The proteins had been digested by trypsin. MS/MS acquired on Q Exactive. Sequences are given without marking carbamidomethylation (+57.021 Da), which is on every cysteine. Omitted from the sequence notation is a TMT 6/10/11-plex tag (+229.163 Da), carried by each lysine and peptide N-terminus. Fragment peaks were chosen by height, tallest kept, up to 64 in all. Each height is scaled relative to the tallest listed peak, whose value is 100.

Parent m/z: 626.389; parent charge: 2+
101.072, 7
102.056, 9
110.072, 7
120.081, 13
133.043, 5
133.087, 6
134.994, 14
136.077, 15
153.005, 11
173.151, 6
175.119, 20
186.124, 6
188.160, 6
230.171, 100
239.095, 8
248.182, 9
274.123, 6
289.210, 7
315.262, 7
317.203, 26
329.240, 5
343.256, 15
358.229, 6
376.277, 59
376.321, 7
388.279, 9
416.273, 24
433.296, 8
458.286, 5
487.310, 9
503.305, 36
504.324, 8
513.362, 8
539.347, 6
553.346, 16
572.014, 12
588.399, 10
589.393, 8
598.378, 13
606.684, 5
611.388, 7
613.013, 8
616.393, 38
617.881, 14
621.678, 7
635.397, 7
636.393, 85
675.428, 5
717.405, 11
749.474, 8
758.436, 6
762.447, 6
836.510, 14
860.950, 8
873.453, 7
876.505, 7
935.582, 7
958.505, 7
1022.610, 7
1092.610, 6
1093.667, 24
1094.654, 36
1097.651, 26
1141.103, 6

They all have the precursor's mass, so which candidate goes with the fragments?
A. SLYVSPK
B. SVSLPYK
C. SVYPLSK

SVSLPYK, listed as B. Matched b and y ions per candidate: 4 for A, 11 for B and 6 for C.

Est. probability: 99%
Peak identities:
136.077	imm(Y)
230.171	tag ion
289.210	a1
317.203	b1
376.277	y1
388.279	a2
416.273	b2
503.305	b3
539.347	y2
598.378	b4-H2O
616.393	b4
617.881	p-NH3++
636.393	y3
749.474	y4
836.510	y5
876.505	b6
935.582	y6